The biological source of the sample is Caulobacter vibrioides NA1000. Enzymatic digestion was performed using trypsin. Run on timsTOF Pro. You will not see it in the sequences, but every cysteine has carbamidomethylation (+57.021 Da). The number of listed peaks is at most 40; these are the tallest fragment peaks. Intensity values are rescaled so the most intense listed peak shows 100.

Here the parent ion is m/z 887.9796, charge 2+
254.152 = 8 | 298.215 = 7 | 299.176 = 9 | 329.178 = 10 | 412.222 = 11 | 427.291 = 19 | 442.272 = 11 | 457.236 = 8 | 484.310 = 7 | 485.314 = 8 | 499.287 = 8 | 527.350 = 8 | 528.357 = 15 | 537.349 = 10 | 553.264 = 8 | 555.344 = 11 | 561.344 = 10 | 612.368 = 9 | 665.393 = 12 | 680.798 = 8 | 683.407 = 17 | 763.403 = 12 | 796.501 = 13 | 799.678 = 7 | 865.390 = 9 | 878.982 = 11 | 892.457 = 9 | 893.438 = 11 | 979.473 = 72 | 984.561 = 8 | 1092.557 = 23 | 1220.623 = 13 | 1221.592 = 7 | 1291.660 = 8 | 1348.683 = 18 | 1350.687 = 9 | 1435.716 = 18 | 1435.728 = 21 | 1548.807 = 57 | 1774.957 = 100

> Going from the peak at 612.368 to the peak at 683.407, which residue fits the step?
The residue mass of alanine (A) is 71.037, which matches the gap of 71.039.

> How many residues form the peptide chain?
Length: 18 residues.

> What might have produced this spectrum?
IILSGAGAISESDVMLAK
P(correct): 99%

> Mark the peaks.
1774.957  parent
979.473  y9
1548.807  y16
1092.557  y10
427.291  b4
1435.716  y15
1348.683  y14
683.407  b8
796.501  b9
1220.623  y12
763.403  y7
665.393  b8-H2O
555.344  b6
878.982  parent-H2O(2+)
537.349  b6-H2O
561.344  y5
892.457  y8
612.368  b7
1291.660  y13
484.310  b5

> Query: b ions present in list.
b4, b5, b6, b7, b8 and b9.

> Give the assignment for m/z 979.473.
m/z 979.473 is identified as y9, representing the last 9 residues (SESDVMLAK), charge 1+.